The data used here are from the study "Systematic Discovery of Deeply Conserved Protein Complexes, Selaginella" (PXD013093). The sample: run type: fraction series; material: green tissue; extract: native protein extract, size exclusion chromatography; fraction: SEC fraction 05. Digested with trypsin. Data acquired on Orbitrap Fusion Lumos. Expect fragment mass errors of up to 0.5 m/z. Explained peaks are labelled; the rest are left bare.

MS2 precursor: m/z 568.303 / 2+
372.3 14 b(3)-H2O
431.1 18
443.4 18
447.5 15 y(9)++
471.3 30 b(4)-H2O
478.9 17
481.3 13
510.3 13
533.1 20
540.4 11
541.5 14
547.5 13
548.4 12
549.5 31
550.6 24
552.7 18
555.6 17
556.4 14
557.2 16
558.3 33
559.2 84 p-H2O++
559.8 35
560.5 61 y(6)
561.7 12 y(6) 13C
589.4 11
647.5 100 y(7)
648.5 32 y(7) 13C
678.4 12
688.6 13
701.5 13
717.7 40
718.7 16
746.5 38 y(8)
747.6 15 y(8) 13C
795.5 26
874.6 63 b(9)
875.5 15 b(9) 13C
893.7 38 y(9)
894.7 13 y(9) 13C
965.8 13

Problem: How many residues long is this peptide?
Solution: 11 residues.

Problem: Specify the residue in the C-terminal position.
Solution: The residue is lysine (K).

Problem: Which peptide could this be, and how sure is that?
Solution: ELFVSGGALDK
Probability correct: 0.99